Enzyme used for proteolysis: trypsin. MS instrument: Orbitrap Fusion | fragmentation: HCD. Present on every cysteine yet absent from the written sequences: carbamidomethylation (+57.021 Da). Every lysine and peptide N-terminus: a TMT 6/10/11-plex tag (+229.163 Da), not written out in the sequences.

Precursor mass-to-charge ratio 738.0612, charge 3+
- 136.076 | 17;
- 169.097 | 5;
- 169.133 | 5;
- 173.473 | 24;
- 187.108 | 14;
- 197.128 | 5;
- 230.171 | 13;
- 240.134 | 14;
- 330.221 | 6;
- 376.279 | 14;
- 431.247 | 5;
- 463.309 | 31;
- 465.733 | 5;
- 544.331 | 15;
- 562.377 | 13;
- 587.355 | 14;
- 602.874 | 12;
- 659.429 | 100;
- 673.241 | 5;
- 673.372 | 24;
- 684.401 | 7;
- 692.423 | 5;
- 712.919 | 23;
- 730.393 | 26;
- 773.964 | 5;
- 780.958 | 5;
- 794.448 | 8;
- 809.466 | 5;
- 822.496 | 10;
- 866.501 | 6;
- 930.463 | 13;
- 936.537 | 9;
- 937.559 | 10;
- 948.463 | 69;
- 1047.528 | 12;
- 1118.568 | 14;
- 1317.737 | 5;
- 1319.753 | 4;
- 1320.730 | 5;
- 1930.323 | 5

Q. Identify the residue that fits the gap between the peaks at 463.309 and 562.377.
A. A difference of 99.068 is observed; it matches valine (V), residue mass 99.068.

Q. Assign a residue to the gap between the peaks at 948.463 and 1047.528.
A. The spacing comes out at 99.065. That corresponds to valine (V), residue mass 99.068.

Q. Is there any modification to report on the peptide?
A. Yes, specifically dioxidation on W6.

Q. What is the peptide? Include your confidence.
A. NSIEGW(diox)VASANYPVSK, 90%

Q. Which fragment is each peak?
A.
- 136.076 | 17 imm Y;
- 169.097 | 5 internal VS-18;
- 169.133 | 5 internal PV-28;
- 173.473 | 24 unassigned;
- 187.108 | 14 internal VS;
- 197.128 | 5 internal PV;
- 230.171 | 13 cleaved tag;
- 240.134 | 14 unassigned;
- 330.221 | 6 y4(2+);
- 376.279 | 14 y1;
- 431.247 | 5 b2;
- 463.309 | 31 y2;
- 465.733 | 5 unassigned;
- 544.331 | 15 b3;
- 562.377 | 13 y3;
- 587.355 | 14 unassigned;
- 602.874 | 12 unassigned;
- 659.429 | 100 y4;
- 673.241 | 5 unassigned;
- 673.372 | 24 b4;
- 684.401 | 7 unassigned;
- 692.423 | 5 unassigned;
- 712.919 | 23 unassigned;
- 730.393 | 26 b5;
- 773.964 | 5 unassigned;
- 780.958 | 5 unassigned;
- 794.448 | 8 unassigned;
- 809.466 | 5 unassigned;
- 822.496 | 10 y5;
- 866.501 | 6 unassigned;
- 930.463 | 13 b6-18;
- 936.537 | 9 y6;
- 937.559 | 10 unassigned;
- 948.463 | 69 b6;
- 1047.528 | 12 b7;
- 1118.568 | 14 b8;
- 1317.737 | 5 unassigned;
- 1319.753 | 4 unassigned;
- 1320.730 | 5 unassigned;
- 1930.323 | 5 unassigned

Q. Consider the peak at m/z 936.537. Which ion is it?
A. For m/z 936.537, the assignment is y6: the last 6 residues (NYPVSK), charge 1+.